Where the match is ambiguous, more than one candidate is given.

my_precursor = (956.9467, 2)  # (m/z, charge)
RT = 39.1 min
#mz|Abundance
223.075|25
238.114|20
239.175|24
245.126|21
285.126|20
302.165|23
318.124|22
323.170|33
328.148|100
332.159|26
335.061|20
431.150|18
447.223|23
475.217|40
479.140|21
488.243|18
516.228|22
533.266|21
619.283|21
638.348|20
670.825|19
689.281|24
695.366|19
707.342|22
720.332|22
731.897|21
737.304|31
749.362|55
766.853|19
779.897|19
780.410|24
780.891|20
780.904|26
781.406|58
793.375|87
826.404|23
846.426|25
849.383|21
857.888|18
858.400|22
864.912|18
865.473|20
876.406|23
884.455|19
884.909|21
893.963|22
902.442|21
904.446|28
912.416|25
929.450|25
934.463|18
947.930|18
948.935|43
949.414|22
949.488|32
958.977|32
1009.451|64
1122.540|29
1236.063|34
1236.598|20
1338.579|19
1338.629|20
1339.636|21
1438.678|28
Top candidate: [Formyl]-VAEFTTNLMEEEEKSK (40%)
Measured neutral mass: 1911.879 Da
Peak identities: 328.148 b3, 447.223 a4, 475.217 b4, 516.228 internal EEEK, 749.362 y6, 793.375 y13^2+, 849.383 y14-NH3^2+, 857.888 y14^2+, 884.909 y15-NH3^2+, 904.446 b8, 947.930 precursor-H2O^2+, 1009.451 y8, 1122.540 y9, 1236.598 y10, 1438.678 y12

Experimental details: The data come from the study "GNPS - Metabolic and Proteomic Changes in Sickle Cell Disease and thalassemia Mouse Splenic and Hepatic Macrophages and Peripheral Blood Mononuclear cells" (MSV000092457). The biological source of the sample is Mus musculus. Conditions of this sample: material: spleen macrophages; health: beta-thalassemia; genotype: Hbbth3/+ (heterozygous beta1/beta2 globin deletion). Cleavage enzyme: trypsin. Instrument of acquisition: timsTOF Pro 2.